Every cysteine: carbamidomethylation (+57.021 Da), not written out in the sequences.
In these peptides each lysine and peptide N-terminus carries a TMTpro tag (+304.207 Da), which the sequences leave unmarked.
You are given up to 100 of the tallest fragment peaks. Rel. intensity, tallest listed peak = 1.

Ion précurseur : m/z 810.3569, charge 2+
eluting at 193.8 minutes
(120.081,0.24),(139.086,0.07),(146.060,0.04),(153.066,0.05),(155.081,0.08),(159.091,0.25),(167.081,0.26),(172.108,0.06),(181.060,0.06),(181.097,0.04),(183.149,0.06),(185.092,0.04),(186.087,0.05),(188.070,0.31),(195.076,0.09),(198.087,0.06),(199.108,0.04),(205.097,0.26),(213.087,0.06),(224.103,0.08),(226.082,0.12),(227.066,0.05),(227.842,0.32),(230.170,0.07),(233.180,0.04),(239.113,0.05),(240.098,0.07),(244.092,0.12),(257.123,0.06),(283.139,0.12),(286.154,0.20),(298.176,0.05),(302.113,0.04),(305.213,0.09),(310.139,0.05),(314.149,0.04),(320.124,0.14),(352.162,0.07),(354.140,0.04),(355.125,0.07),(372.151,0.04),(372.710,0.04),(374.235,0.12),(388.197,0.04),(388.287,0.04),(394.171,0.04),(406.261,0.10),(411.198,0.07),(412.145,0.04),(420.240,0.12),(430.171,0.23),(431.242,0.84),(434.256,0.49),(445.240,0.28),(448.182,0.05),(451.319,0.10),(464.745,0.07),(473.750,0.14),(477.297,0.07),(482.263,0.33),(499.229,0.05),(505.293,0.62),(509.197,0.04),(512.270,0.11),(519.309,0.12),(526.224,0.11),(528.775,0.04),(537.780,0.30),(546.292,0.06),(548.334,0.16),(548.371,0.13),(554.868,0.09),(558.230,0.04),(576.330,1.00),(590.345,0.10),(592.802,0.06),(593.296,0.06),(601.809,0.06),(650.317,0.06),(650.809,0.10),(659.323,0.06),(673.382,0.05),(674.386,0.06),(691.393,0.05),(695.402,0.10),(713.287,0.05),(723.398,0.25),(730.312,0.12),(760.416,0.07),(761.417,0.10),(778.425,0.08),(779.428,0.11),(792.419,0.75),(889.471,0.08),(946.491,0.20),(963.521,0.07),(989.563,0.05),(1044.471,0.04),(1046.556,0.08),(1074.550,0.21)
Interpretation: EAAFS(+79.97)PGQQDW
Conf.: 99%
Molecular formula: C63[13C]7H100N15[15N]2O25P
Calculated monoisotopic mass: 1618.6989 Da
Intensity explained: 47%
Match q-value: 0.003
From protein: 182 kDa tankyrase-1-binding protein (TNKS1BP1, Q9C0C2)
Residues: 1099-1109
Taxon: Homo sapiens
Measured neutral mass: 1618.699 Da
Residues the ladder does not order: P6-G7
Peak identities: imm. F 120.081 | int(PG) 155.081 | imm. W 159.091 | int(GQ) 186.087 | y1 205.097 | int(QD) 244.092 | int(QQ) 257.123 | int(PGQ) 283.139 | y2-H2O 302.113 | intact tag 305.213 | y2 320.124 | int(QQD) 372.151 | a1 406.261 | int(PGQQ) 411.198 | y3-H2O 430.171 | b1 434.256 | y3 448.182 | a2 477.297 | b2 505.293 | int(PGQQD) 526.224 | a3 548.334 | y4-H2O 558.230 | b3 576.330 | a4 695.402 | y6-NH3 713.287 | b4 723.398 | y6 730.312 | b5-H3PO4 792.419 | b6-H3PO4 889.471 | b7-H3PO4 946.491 | b7 1044.471 | b8-H3PO4 1074.550

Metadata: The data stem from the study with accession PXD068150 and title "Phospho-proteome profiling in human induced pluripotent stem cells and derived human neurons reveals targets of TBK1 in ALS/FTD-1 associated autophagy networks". Sample: Homo sapiens. Conditions of this sample: method: TMTpro 18-plex, Orbitrap HCD MS2. The protease here was trypsin. Fragmentation by HCD.